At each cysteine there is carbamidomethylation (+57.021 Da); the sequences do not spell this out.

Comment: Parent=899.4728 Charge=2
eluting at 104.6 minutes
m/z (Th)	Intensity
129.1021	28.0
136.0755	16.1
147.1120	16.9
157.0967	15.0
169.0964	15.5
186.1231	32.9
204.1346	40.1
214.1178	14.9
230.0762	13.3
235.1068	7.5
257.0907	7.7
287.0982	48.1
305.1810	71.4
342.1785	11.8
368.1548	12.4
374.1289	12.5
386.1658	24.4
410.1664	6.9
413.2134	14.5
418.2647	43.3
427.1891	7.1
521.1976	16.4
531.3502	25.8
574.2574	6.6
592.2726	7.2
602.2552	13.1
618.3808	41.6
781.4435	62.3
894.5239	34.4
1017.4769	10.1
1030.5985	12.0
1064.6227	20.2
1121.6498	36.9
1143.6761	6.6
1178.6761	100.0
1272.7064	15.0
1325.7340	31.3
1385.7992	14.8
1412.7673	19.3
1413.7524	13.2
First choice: VGGGDSFGGGLIYSLLTGK (99%)
Modifications: none
Molecular formula: C81H128N20O26
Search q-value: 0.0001
Observed mass: 1796.931 Da
Residues the ladder does not order: V1-G2, G4-D5, G10-L11
Ions assigned: 129.1021 [a2]; 136.0755 [Imm-Y]; 147.1120 [y1]; 157.0967 [b2]; 186.1231 [a3]; 204.1346 [y2]; 214.1178 [b3]; 230.0762 [internal-GGD]; 235.1068 [internal-SF]; 287.0982 [internal-GGGD]; 305.1810 [y3]; 368.1548 [b5-H2O]; 386.1658 [b5]; 418.2647 [y4]; 531.3502 [y5]; 602.2552 [b7-H2O]; 618.3808 [y6]; 781.4435 [y7]; 894.5239 [y8]; 1064.6227 [y10]; 1121.6498 [y11]; 1178.6761 [y12]; 1325.7340 [y13]; 1412.7673 [y14]

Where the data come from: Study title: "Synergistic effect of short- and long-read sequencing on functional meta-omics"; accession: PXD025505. The sample was digested using trypsin. The mass spectrometer was Q Exactive HF.